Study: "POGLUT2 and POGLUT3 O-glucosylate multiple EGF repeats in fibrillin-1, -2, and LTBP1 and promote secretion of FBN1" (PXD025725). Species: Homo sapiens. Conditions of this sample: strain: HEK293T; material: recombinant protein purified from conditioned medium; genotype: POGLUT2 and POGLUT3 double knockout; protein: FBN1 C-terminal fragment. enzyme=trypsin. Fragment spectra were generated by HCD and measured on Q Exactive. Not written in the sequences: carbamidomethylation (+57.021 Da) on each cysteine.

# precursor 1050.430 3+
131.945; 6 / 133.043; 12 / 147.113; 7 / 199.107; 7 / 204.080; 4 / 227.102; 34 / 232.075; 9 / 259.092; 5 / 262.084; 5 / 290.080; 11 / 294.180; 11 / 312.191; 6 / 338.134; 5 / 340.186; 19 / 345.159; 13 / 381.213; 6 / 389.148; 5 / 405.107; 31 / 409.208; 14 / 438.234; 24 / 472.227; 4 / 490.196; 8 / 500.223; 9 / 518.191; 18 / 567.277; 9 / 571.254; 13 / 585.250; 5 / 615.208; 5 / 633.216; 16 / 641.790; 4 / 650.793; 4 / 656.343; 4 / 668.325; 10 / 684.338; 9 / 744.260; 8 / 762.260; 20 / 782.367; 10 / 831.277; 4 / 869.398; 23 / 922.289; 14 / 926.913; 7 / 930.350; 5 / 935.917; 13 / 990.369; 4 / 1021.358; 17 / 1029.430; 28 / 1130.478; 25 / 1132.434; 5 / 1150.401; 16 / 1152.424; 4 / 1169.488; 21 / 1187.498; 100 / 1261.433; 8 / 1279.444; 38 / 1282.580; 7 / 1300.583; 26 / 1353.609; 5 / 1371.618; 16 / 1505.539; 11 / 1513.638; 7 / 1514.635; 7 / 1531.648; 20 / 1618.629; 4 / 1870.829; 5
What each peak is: 147.113 = y1 +K; 294.180 = y2 +F; 381.213 = y3 +S; 438.234 = y4 +G; 567.277 = y5 +E; 668.325 = y6 +T; 782.367 = y7 +N; 869.398 = y8 +S; 1029.430 = y9 +C; 1130.478 = y10 +T; 1187.498 = y11 +G; 1300.583 = y12 +L; 650.793 = y12++; 1371.618 = y13 +A; 1531.648 = y14 +C; 1870.829 = y17 +PEI; 935.917 = y17++; 290.080 = b2 +CE; 405.107 = b3 +D; 518.191 = b4 +I; 633.216 = b5 +D; 762.260 = b6 +E; 922.289 = b7 +C; 1021.358 = b8 +V; 1150.401 = b9 +E; 1279.444 = b10 +E; 1505.539 = b12 +PE; 1618.629 = b13 +I; 1169.488 = y11-H2O; 585.250 = y11-H2O++; 1282.580 = y12-H2O; 641.790 = y12-H2O++; 1353.609 = y13-H2O; 1513.638 = y14-H2O; 1514.635 = y14-NH3; 926.913 = y17-H2O++; 615.208 = b5-H2O; 1261.433 = b10-H2O; 133.043 = a1; 262.084 = a2; 490.196 = a4; 199.107 = int. EP-CO; 204.080 = int. CA-CO; 227.102 = int. EP; 232.075 = int. CA; 259.092 = int. EE; 340.186 = int. PEI; 345.159 = int. ICA; 389.148 = int. ECV; 571.254 = int. PEICA; 684.338 = int. PEICAL
Possible identities:
1) CEDIDECVEEPEICALGTCSNTEGSFK	99%
Formula: C126H197N33O53S4
Theoretical neutral mass: 3148.2617 Da
Explained intensity: 91%
Bond coverage: 24 of 26
Protein match: Fibrillin-1 (FBN1, P35555)
Location: 2011-2037
Organism: Homo sapiens